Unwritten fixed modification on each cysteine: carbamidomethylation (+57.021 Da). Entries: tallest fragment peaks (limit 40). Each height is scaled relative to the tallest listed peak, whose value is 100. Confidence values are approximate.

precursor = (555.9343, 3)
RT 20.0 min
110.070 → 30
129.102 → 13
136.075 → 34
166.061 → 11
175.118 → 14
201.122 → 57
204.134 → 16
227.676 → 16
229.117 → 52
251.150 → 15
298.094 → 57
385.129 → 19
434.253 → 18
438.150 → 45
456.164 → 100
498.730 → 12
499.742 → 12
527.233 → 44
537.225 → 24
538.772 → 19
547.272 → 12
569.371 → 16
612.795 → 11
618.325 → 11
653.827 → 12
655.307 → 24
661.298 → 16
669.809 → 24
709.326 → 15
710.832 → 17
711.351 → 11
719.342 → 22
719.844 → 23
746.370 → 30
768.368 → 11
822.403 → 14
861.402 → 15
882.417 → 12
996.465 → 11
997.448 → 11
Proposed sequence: VEVNN(deam)LNNLNNHDR (more likely than not, 80%); else VEVN(deam)NLNNLNNHDR (less likely, 15%); else VEVNNLN(deam)NLNNHDR (less likely, 5%)
The peaks do not settle the modification site.
Taxon: Homo sapiens
Neutral mass: 1664.781 Da
Peak identities for the first candidate: y1 at 175.118, y6 at 768.368, y7 at 882.417, y8 at 996.465, y8++ at 498.730, y10++ at 612.795, y11++ at 669.809, y12++ at 719.342, b2 at 229.117, y11-NH3++ at 661.298, y12-NH3++ at 710.832, a2 at 201.122, immonium H at 110.070, y12++ isotope at 719.844

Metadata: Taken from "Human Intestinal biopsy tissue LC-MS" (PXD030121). Source species: Homo sapiens. The digest was prepared with trypsin. Mass spectrometer: Orbitrap Exploris 480. Fragmentation method: HCD.